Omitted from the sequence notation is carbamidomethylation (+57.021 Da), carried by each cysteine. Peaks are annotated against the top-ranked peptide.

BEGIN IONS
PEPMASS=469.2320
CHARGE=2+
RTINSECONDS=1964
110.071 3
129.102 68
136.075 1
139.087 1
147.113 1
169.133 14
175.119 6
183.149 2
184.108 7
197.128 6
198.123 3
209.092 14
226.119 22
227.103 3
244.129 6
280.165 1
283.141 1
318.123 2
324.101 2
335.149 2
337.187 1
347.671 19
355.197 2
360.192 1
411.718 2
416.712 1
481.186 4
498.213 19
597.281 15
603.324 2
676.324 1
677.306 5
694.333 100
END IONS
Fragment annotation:
mz,ion
136.075,immonium Y
169.133,PV-CO internal
175.119,y1
197.128,PV internal
226.119,b2-H2O
227.103,b2-NH3
244.129,b2
318.123,y2-NH3
324.101,YC internal
335.149,y2
347.671,y5^2+
360.192,PVY internal
411.718,y6^2+
481.186,y3-NH3
498.213,y3
597.281,y4
677.306,y5-NH3
694.333,y5
Call: DKPVYCR
Assignment confidence: almost certain, 99%
PTMs: only the fixed ones; Formula: C40H64N12O12S; Monoisotopic mass: 936.4487 Da; Precursor error: +0.8 ppm; Matched intensity: 68%; Bonds covered: 6 of 6; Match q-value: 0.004; Precursor neutral mass: 936.449 Da; Termini: one end was not made by the enzyme; Order taken from the database: none

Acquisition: The proteins were cleaved with trypsin. Mass spectrometer: Orbitrap Exploris 480. Fragmentation method: HCD.